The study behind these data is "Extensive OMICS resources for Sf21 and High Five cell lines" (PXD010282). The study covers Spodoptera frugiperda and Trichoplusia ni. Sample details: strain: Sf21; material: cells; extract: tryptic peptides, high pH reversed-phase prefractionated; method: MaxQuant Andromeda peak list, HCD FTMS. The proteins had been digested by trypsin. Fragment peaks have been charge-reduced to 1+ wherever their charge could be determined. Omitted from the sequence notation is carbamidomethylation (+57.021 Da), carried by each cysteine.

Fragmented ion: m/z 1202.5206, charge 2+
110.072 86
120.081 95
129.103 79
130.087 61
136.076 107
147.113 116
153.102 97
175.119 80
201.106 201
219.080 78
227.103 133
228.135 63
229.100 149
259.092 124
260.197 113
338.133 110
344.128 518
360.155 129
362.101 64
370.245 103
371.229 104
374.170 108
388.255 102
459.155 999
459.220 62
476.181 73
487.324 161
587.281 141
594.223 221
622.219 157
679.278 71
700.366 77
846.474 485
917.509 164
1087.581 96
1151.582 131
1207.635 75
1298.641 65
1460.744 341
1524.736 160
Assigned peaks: F immonium at 120.08 | y1-H2O+ at 129.10 | y1-NH3+ at 130.09 | Y immonium at 136.08 | y1+ at 147.11 | b2+ at 259.09 | y2+ at 260.20 | b3-H2O+ at 338.13 | PMD internal at 344.13 | PFD internal at 360.16 | MDD internal at 362.10 | y3-H2O+ at 370.25 | y3-NH3+ at 371.23 | PEF internal at 374.17 | y3+ at 388.26 | PMDD internal at 459.16 | PFDV internal at 459.22 | y4+ at 487.32 | PFDVQ internal at 587.28 | PMDDY internal at 622.22 | PEFSM[Oxidation]A internal at 679.28 | PFDVQI internal at 700.37 | y7+ at 846.47 | y8+ at 917.51 | y10-CH4SO+ at 1087.58 | y10+ at 1151.58 | y11+ at 1298.64 | y13-CH4SO+ at 1460.74 | y13+ at 1524.74
What it could be:
1. EEPMDDYPEFSM[Oxidation]APFDVQIK (0.99)
Mods: oxidation on M12; Molecular formula: C107H154N22O37S2; Explained intensity: 80%; From protein: U1 small nuclear ribonucleoprotein 70 kDa (LOC118280838, A0A9R0DJP9); Species: Spodoptera frugiperda; Order not fixed by the main ion series: P3-Y7, P8-E9, S11-M12, P14-D16